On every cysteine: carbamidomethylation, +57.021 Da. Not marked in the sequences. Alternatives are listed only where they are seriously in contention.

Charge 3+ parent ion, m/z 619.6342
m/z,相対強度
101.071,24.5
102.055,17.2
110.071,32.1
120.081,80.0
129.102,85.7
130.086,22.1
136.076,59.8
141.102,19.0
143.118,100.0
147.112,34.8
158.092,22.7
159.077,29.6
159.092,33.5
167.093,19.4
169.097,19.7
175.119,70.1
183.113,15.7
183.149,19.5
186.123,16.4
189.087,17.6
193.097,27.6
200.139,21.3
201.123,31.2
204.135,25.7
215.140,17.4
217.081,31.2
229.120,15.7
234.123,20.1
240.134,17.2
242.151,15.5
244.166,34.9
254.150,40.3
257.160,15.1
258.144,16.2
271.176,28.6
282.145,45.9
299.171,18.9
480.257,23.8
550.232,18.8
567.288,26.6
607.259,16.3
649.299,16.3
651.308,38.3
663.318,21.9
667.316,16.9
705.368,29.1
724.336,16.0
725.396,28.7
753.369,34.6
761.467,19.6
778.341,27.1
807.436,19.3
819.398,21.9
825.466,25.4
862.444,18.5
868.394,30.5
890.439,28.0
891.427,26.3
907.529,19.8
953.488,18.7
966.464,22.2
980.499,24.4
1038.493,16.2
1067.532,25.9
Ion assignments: 175.12 y1, 480.26 y4, 567.29 y5, 753.37 y6, 868.39 y7, 1038.49 y9, 651.31 b5, 819.40 b7, 890.44 b8, 158.09 y1-NH3, 862.44 a8, 240.13 PAA internal, 242.15 AAV internal, 102.06 immonium E, 136.08 immonium Y, 159.09 immonium W
Proposed peptides:
#1 RETTYPAAVDWSAYAR (0.99)
Theoretical neutral mass: 1855.8853 Da
Bond coverage: 8 of 15
Protein: CN hydrolase domain-containing protein (A0A9L0RVT4)
Species: Equus caballus
Order taken from the database: R1-Y5, P6-A7, A13-A15

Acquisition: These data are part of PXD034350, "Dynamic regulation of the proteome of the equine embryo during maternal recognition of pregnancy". Origin (species): Equus caballus. Recorded for this sample: material: embryo (conceptus). The protease used was trypsin. Setup: Q Exactive HF, HCD.